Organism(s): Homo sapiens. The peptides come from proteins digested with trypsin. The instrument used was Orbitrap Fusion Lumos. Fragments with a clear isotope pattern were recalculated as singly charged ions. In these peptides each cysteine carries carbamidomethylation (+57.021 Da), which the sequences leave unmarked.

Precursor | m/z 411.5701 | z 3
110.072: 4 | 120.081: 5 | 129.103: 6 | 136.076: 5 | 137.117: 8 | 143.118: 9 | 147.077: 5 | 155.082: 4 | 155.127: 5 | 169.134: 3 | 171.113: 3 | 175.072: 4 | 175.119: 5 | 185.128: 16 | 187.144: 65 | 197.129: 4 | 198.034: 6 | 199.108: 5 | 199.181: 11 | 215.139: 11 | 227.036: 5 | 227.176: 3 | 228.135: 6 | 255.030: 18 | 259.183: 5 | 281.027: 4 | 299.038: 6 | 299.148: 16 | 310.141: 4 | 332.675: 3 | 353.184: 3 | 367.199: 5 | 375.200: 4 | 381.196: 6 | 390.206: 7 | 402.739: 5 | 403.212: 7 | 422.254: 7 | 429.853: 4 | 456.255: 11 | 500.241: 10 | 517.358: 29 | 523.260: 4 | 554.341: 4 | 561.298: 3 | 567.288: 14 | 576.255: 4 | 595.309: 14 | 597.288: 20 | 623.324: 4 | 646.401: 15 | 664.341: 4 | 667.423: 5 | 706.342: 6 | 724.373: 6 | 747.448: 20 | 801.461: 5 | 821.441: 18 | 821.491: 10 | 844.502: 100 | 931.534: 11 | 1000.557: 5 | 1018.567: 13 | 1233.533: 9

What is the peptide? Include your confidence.
TLSSPTEPVK[+8.0142]R[+10.0083] - 0.99

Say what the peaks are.
| m/z | ion |
|---|---|
| 844.50 | y7 |
| 187.14 | a2 |
| 517.36 | y4 |
| 747.45 | y6 |
| 185.13 | y1 |
| 646.40 | y5 |
| 1018.57 | y9 |
| 215.14 | b2 |
| 931.53 | y8 |
| 259.18 | y4^2+ |
| 147.08 | internal SS-28 |
| 1000.56 | y9-18 |
| 199.11 | internal PT |
| 175.07 | internal SS |
| 197.13 | b2-18 |
| 171.11 | internal PT-28 |

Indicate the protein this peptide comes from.
Proteasome subunit beta type-10 (PSMB10, P40306), residues 227 to 237.

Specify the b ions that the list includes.
b2.